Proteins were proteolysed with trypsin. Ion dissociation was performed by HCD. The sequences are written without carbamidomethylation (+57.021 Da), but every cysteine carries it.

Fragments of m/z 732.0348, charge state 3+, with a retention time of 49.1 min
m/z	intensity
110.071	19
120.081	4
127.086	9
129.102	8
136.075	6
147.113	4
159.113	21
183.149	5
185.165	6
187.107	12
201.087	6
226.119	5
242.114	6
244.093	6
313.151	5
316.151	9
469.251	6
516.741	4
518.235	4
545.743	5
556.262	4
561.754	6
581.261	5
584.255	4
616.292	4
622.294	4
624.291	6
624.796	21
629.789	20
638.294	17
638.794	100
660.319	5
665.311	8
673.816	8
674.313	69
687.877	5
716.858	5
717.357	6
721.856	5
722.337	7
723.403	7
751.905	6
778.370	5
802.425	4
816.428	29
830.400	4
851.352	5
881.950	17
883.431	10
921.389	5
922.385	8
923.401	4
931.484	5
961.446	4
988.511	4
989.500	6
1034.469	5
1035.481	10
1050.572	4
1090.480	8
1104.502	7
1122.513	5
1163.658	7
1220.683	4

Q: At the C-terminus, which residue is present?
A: Alanine, symbol A.

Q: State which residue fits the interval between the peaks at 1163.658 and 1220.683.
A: Spacing 57.025 -> glycine (G), residue mass 57.021.

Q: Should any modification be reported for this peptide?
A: None to report.

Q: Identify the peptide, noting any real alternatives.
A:
1. STDRVLGAHILGPGAGEMVNEA, 99%

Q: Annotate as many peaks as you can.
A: [(816.43, "b17++"), (110.07, "H immonium"), (881.95, "b18++"), (1163.66, "b11"), (723.40, "b15++"), (469.25, "b9++"), (201.09, "y2-H2O"), (751.91, "b16++"), (687.88, "b14++"), (931.48, "b19++"), (1220.68, "b12"), (1050.57, "b10"), (988.51, "b20++")]

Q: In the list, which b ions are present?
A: b9, b10, b11, b12, b14, b15, b16, b17, b18, b19 and b20.

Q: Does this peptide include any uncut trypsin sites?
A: 1 missed, following R4.

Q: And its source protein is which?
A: Dihydrolipoyl dehydrogenase, mitochondrial (DLD, P09622, Homo sapiens), residues 446 to 467; it is shared, with other genes numbering 1.

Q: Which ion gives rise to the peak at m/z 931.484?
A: The peak at m/z 931.484 comes from b19++, that is, the first 19 residues (STDRVLGAHILGPGAGEMV), charge 2+.